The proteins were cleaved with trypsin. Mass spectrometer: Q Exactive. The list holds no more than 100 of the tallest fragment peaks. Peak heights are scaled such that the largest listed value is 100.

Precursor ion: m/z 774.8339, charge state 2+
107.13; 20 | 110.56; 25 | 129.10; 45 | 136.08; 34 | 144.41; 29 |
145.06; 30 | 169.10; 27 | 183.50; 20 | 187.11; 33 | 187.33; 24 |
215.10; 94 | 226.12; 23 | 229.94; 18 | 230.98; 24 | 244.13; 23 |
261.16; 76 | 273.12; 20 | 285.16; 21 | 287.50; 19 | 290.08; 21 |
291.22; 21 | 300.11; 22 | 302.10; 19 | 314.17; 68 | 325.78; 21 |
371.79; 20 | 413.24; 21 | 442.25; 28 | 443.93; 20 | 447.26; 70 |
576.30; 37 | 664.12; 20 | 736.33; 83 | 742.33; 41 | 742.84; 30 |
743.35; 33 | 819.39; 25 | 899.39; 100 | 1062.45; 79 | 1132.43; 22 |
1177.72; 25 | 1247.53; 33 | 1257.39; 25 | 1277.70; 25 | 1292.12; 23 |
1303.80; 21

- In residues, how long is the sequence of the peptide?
  Peptide length = 13 residues.

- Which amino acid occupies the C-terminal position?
  K, that is, lysine.

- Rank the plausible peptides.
  VDSGQYYC[Carbamidomethyl]ESVNK (secure, 99%)

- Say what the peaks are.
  {"129.10": "y1-H2O", "136.08": "Imm-Y", "145.06": "internal SG", "187.11": "a2", "215.10": "b2", "244.13": "y2-NH3", "261.16": "y2", "273.12": "internal SGQ", "290.08": "internal C[Carbamidomethyl]E", "447.26": "y4", "576.30": "y5", "736.33": "y6", "899.39": "y7", "1062.45": "y8", "1247.53": "y10"}

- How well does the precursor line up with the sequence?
  m/z (calc) = 774.8354; error = -1.9 ppm.

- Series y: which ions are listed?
  y2, y4, y5, y6, y7, y8 and y10.

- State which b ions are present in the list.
  b2.